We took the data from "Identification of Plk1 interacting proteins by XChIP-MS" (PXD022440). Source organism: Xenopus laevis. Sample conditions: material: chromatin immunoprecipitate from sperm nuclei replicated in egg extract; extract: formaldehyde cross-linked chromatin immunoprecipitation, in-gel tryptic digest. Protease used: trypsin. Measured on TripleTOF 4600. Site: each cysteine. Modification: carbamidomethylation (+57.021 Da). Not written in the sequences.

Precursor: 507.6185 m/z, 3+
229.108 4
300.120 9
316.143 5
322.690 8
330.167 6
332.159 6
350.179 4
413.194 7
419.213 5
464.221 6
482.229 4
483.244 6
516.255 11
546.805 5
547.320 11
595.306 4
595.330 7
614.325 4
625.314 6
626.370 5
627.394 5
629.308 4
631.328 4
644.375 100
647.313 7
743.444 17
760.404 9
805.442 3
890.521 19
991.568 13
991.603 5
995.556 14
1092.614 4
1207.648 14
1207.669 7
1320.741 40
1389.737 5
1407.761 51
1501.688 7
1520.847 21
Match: LSLDTTFVPNTGKK
Posterior probability: 99%
Modifications: none
Elemental formula: C68H113N17O22
Calculated mass: 1519.8246 Da
Precursor mass error: +6.0 ppm
Intensity explained: 71%
Measured neutral mass: 1519.834 Da
Stretches of unproven order: N10-K14
Peak identities:
229.108 4 ?
300.120 9 ?
316.143 5 ?
322.690 8 y(6)++
330.167 6 int LDT
332.159 6 ?
350.179 4 ?
413.194 7 ?
419.213 5 ?
464.221 6 ?
482.229 4 ?
483.244 6 ?
516.255 11 ?
546.805 5 y(10)++
547.320 11 y(5)
595.306 4 y(11)-H2O++
595.330 7 ?
614.325 4 ?
625.314 6 ?
626.370 5 y(6)-H2O
627.394 5 ?
629.308 4 ?
631.328 4 b(6)
644.375 100 y(6)
647.313 7 ?
743.444 17 y(7)
760.404 9 b(7)-H2O
805.442 3 ?
890.521 19 y(8)
991.568 13 y(9)
991.603 5 ?
995.556 14 ?
1092.614 4 y(10)
1207.648 14 y(11)
1207.669 7 ?
1320.741 40 y(12)
1389.737 5 y(13)-H2O
1407.761 51 y(13)
1501.688 7 ?
1520.847 21 precursor